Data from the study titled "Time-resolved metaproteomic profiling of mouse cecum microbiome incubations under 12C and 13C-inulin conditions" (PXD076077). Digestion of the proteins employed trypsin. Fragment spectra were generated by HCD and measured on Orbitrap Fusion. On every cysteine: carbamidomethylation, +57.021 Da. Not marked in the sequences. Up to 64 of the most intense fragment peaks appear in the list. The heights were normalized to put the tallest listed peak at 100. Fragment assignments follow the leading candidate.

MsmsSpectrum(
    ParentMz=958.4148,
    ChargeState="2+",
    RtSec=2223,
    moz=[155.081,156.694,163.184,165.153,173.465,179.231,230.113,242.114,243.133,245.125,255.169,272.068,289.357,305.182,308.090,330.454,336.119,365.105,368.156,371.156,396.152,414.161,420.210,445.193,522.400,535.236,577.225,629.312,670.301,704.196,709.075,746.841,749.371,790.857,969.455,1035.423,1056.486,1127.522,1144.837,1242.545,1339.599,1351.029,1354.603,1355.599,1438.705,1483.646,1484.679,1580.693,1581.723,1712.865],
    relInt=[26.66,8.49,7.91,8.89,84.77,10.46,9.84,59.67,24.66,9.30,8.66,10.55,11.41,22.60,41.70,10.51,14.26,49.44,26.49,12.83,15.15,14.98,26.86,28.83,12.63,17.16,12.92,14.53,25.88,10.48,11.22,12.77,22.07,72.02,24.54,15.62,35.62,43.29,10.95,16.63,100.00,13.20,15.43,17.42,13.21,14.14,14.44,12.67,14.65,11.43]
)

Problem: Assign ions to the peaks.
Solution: {"y3": 305.182, "y4": 420.210, "y5": 535.236, "y7": 749.371, "y9": 969.455, "y10": 1056.486, "y11": 1127.522, "y12": 1242.545, "y13": 1339.599, "y13^2": 670.301, "y15": 1483.646, "y16^2": 790.857, "b3": 336.119, "b6": 577.225, "PG internal": 155.081, "PGS internal": 242.114, "SPDA internal": 371.156, "TLDD internal": 445.193}

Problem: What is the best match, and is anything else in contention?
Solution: GDYPGSPDASGYTLDDGTK, confident

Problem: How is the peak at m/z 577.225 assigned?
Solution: That peak, m/z 577.225, is b6: the first 6 residues (GDYPGS), charge 1+.

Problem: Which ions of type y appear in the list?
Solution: y3, y4, y5, y7, y9, y10, y11, y12, y13, y15 and y16.